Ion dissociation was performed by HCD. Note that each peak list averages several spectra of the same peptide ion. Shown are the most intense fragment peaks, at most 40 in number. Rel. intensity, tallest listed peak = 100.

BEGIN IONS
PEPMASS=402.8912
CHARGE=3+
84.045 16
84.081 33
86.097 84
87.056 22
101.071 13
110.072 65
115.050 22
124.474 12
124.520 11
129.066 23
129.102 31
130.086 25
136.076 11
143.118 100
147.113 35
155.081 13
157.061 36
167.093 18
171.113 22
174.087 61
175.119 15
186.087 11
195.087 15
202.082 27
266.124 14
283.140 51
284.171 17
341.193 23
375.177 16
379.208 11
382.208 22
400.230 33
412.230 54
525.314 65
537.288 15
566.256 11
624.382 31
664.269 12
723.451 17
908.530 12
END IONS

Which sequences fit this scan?
- NSPGQVVIAGHK | 99%

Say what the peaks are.
147.113 is y(1), 284.171 is y(2), 341.193 is y(3), 412.230 is y(4), 525.314 is y(5), 624.382 is y(6), 723.451 is y(7), 908.530 is y(9), 202.082 is b(2), 129.102 is y(1)-18, 130.086 is y(1)-17, 566.256 is b(6)-17, 87.056 is a(1), 174.087 is a(2), 129.066 is int(AG), 155.081 is int(PG), 167.093 is int(GH-28), 186.087 is int(GQ), 195.087 is int(GH), 266.124 is int(AGH), 283.140 is int(PGQ), 379.208 is int(IAGH), 382.208 is int(PGQV), 84.045 is imm Q-17, 84.081 is imm K-17, 86.097 is imm L/I, 101.071 is imm Q, 110.072 is imm H

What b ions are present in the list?
b2.

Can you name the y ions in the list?
y1, y2, y3, y4, y5, y6, y7 and y9.

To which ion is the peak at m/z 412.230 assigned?
Assignment for m/z 412.230: y(4), i.e. the last 4 residues (AGHK), charge 1+.